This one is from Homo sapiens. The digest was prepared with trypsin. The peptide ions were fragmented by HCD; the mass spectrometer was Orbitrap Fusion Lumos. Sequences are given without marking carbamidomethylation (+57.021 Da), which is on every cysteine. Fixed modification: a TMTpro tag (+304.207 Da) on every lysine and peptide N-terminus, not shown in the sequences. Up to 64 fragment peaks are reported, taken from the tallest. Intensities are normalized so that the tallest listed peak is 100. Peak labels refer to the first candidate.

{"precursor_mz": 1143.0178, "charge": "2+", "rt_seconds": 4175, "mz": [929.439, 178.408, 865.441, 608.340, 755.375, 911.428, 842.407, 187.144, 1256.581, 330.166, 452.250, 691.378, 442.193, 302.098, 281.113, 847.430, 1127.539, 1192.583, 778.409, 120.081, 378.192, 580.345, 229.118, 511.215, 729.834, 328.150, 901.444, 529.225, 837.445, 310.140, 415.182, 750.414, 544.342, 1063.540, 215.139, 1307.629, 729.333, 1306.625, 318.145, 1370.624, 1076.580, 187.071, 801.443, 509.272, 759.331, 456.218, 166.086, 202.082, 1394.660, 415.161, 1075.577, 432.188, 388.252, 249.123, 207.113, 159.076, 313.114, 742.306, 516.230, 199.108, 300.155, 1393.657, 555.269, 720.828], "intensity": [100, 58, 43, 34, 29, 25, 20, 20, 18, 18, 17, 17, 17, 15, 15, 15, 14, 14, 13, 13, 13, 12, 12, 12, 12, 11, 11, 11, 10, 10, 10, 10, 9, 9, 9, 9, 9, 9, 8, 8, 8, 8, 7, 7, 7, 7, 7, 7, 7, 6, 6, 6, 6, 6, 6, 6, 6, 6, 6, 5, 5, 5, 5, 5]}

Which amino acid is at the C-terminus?
That is phenylalanine (F).

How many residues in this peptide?
The peptide has 18 residues.

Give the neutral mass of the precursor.
Applying (m/z − 1.00728) × 2 yields 2284.021 Da.

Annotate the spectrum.
* 166.086 = y1 +F
* 281.113 = y2 +D
* 452.250 = b1 +M[Oxidation]
* 509.272 = b2 +G
* 608.340 = b3 +V
* 755.375 = b4 +M[Oxidation]
* 842.407 = b5 +S
* 929.439 = b6 +S
* 1127.539 = b8 +PT
* 1256.581 = b9 +E
* 1370.624 = b10 +N
* 544.342 = b3-CH4SO
* 691.378 = b4-CH4SO
* 778.409 = b5-CH4SO
* 865.441 = b6-CH4SO
* 911.428 = b6-H2O
* 1063.540 = b8-CH4SO
* 1192.583 = b9-CH4SO
* 1306.625 = b10-CH4SO
* 1393.657 = b11-CH4SO
* 580.345 = a3
* 901.444 = a6
* 300.155 = int. LDA
* 302.098 = int. DAD
* 310.140 = int. PTE-H2O
* 328.150 = int. PTE
* 330.166 = int. TLD
* 415.182 = int. SPTE
* 442.193 = int. PTEN
* 529.225 = int. PTENS
* 120.081 = Imm-F
* 1307.629 = b10-CH4SO 13C
* 1394.660 = b11-CH4SO 13C

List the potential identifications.
M[Oxidation]GVM[Oxidation]SSPTENSFTLDADF
Match probability: 0.99

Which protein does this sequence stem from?
Ribonucleoside-diphosphate reductase subunit M2 (RRM2, P31350), residues 372 to 389.

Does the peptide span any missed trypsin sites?
Missed sites: 0.

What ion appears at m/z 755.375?
Peak m/z 755.375 -> b4: the first 4 residues (MGVM), charge 1+.